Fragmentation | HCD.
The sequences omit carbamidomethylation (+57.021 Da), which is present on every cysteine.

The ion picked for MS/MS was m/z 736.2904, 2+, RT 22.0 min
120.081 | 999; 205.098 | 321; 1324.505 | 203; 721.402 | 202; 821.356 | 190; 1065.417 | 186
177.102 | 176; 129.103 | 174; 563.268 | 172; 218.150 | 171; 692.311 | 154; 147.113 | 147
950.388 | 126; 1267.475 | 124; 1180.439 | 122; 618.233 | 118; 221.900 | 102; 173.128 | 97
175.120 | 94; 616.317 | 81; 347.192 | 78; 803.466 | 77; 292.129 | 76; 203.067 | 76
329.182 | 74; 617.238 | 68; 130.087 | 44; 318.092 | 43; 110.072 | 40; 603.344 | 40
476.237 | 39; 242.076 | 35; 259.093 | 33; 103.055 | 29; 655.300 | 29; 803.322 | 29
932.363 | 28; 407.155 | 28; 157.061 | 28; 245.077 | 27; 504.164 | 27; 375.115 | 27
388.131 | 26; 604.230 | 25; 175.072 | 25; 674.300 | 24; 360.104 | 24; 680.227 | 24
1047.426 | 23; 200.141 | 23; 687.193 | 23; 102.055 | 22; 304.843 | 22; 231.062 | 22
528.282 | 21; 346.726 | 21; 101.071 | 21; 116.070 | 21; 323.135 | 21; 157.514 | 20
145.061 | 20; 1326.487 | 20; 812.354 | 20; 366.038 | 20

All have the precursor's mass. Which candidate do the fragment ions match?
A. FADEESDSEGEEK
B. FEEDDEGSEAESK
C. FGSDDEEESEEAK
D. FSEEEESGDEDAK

C = FGSDDEEESEEAK. Counting the matched b and y ions gives 2 for A, 3 for B, 15 for C and 3 for D.

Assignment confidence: secure, 99%
Fragment assignments: 147.113 y1 +K | 218.150 y2 +A | 347.192 y3 +E | 476.237 y4 +E | 563.268 y5 +S | 692.311 y6 +E | 821.356 y7 +E | 950.388 y8 +E | 1065.417 y9 +D | 1180.439 y10 +D | 1267.475 y11 +S | 1324.505 y12 +G | 205.098 b2 +FG | 292.129 b3 +S | 407.155 b4 +D | 129.103 y1-H2O | 130.087 y1-NH3 | 200.141 y2-H2O | 329.182 y3-H2O | 674.300 y6-H2O | 177.102 a2 | 145.061 int GS | 175.072 int SD-CO | 203.067 int SD | 231.062 int DD | 245.077 int DE | 259.093 int EE | 318.092 int SDD | 360.104 int DDE | 375.115 int GSDD | 102.055 Imm-E | 120.081 Imm-F